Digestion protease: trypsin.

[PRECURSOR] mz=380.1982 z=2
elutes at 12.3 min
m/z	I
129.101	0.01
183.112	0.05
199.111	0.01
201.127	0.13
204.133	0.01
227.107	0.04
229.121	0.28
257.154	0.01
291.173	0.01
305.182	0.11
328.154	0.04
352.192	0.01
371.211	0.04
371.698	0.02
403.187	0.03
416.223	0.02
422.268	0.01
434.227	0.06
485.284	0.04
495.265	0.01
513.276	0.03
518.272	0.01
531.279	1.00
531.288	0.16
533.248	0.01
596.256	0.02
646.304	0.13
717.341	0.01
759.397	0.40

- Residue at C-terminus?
  K (lysine).

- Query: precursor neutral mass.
  The expression (m/z − 1.00728) × 2 evaluates to 758.382 Da.

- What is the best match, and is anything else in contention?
  LDPETGK (confidence 99%)

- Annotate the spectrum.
  - 204.133: y2 +GK
- 305.182: y3 +T
- 434.227: y4 +E
- 531.279: y5 +P
- 646.304: y6 +D
- 229.121: b2 +LD
- 129.101: y1-H2O
- 513.276: y5-H2O
- 201.127: a2

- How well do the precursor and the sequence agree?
  Against the calculated m/z of 380.1978, the error is +1.1 ppm.

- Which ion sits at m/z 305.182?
  m/z 305.182 corresponds to y3, i.e. the last 3 residues (TGK), charge 1+.